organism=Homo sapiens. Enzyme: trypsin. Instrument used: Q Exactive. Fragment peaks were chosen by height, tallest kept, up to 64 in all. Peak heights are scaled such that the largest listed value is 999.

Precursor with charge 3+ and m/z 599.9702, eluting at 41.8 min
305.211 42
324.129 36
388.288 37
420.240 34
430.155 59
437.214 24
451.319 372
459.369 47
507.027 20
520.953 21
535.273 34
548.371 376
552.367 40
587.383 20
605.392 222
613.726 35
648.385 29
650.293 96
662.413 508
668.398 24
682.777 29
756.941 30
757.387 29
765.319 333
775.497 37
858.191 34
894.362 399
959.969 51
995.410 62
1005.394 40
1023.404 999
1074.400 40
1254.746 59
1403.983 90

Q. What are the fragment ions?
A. 305.211 is cleaved tag | 420.240 is b1 | 451.319 is y1 | 548.371 is y2 | 587.383 is y3-H2O | 605.392 is y3 | 650.293 is b3 | 662.413 is y4 | 765.319 is b4 | 775.497 is y5 | 894.362 is b5 | 995.410 is a6 | 1005.394 is b6-H2O | 1023.404 is b6

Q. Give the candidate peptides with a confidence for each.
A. [+304.2071]-DDDDEEIGGPK[+304.2071] (0.99)

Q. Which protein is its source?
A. N-alpha-acetyltransferase 15, NatA auxiliary subunit (NAA15, Q9BXJ9), residues 629 to 639.

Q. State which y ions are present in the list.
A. y1, y2, y3, y4 and y5.

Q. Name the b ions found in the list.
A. b1, b3, b4, b5 and b6.

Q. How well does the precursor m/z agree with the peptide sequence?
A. Taking 599.9715 as the calculated m/z, the error equals -2.1 ppm.